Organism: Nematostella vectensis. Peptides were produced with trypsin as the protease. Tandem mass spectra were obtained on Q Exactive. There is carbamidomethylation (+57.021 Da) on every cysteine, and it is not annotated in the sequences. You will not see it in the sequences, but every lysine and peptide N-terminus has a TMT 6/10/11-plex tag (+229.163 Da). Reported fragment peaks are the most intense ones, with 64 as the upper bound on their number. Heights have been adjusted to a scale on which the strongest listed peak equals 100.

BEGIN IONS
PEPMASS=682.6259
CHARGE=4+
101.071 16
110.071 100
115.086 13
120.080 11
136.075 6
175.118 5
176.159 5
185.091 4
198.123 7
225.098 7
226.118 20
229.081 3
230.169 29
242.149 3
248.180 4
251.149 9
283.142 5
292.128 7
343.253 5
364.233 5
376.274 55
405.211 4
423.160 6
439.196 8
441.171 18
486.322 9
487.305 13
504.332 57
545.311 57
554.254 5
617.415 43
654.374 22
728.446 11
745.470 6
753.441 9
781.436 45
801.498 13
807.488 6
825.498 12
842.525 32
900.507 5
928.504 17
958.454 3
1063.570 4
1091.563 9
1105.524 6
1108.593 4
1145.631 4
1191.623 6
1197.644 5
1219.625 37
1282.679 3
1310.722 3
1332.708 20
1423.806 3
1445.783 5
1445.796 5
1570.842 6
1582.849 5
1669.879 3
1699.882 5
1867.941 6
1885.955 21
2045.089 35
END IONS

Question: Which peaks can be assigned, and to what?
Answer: 101.07 (immonium Q) | 110.07 (immonium H) | 120.08 (immonium F) | 136.08 (immonium Y) | 198.12 (PQ-CO internal) | 225.10 (HS internal) | 226.12 (PQ internal) | 230.17 (tag ion) | 242.15 (QI internal) | 251.15 (LH internal) | 292.13 (YQ internal) | 343.25 (b1) | 364.23 (ILH internal) | 376.27 (y1) | 405.21 (YQI internal) | 439.20 (FYQ internal) | 441.17 (HSTD internal) | 486.32 (y2-H2O) | 487.31 (y2-NH3) | 504.33 (y2) | 545.31 (b3) | 617.42 (y3) | 728.45 (y4-NH3) | 745.47 (y4) | 753.44 (a5) | 781.44 (b5) | 825.50 (y5-NH3) | 842.53 (y5) | 900.51 (a6) | 928.50 (b6) | 1063.57 (a7) | 1091.56 (b7) | 1145.63 (y8) | 1191.62 (a8) | 1219.63 (b8) | 1282.68 (y9) | 1332.71 (b9) | 1445.80 (b10) | 1582.85 (b11) | 1669.88 (b12) | 1867.94 (b14-H2O) | 1885.96 (b14)

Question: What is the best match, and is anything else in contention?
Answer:
- LSDHVFYQILHSTDPQLQK | 0.99

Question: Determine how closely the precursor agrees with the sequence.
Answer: Calculated m/z 682.6272 implies an error of -1.9 ppm.

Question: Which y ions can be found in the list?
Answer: y1, y2, y3, y4, y5, y8 and y9.